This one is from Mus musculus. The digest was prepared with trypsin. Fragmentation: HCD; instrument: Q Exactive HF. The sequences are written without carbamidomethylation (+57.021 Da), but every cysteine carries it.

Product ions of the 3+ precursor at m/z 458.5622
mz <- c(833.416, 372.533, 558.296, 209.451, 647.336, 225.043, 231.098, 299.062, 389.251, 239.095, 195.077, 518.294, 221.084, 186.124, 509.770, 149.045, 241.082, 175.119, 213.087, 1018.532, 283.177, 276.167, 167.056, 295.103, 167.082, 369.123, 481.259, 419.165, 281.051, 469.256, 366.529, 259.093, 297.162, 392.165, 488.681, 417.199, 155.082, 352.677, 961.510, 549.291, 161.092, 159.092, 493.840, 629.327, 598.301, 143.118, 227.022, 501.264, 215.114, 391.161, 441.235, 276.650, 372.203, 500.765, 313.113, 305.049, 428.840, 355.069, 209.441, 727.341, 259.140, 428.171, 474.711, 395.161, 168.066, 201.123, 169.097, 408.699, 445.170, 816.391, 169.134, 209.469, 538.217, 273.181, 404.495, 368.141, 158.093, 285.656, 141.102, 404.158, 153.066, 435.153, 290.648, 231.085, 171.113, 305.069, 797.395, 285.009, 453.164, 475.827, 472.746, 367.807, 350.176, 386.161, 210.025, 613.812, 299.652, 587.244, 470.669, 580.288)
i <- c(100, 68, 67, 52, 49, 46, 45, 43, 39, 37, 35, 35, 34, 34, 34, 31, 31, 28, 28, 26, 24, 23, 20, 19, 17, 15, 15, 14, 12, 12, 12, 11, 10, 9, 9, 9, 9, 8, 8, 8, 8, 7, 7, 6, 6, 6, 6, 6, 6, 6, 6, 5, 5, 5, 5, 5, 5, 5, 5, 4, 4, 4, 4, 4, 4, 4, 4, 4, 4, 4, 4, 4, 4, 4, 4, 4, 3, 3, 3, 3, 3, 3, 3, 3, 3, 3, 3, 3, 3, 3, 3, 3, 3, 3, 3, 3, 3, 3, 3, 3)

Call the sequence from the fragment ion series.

Neutral mass 1372.665 Da (precursor m/z 458.5622, 3+).

y ions in order from the C-terminus, measured from water plus a proton (19.018):
y1 175.119: +156.101 = R
y2 276.167: +101.048 = T
y3 389.251: +113.084 = L/I
y4 518.294: +129.043 = E
y5 647.336: +129.042 = E
y6 833.416: +186.080 = W
y7 961.510: +128.094 = K
y8 1018.532: +57.022 = G
Interval from the last y ion to the full peptide (MH+): 355.14 = a gap that this step does not resolve

b-ion series, N-terminus onward, starting at 1.007 (a proton):
b2 259.093: +258.086 = a gap consistent with E + E
b(n) 727.341: +468.248 = a gap that this step does not resolve

b 259.093 plus y 1018.532 differs from the neutral mass plus two protons by 97.05 = P

So far the sequence reads <gap 258.086>PGKWEELTR, with masses in place of the unread parts. I and L are not distinguished.

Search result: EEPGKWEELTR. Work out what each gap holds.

258.086: EE, 258.085 by calculation
The peptide's calculated mass is 1372.662 Da.

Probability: 0.99
Peak annotations: y6 at 833.416 | y9 3+ at 372.533 | y9 2+ at 558.296 | y5 at 647.336 | a2 at 231.098 | y3 at 389.251 | y4 at 518.294 | y3-H2O 2+ at 186.124 | y8 2+ at 509.770 | b2-H2O at 241.082 | y1 at 175.119 | y8 at 1018.532 | int(PGK) at 283.177 | y2 at 276.167 | y7 2+ at 481.259 | int(PGKW) at 469.256 | b2 at 259.093 | int(PG) at 155.082 | y7 at 961.510 | y9-H2O 2+ at 549.291 | Imm-W at 159.092 | y5-H2O at 629.327 | int(PGKWE) at 598.301 | y4-NH3 at 501.264 | int(GKW) at 372.203 | y8-H2O 2+ at 500.765 | b6 at 727.341 | y2-NH3 at 259.140 | y6-NH3 2+ at 408.699 | int(WEE) at 445.170 | y6-NH3 at 816.391 | y1-NH3 at 158.093 | y7-NH3 2+ at 472.746 | y10-H2O 2+ at 613.812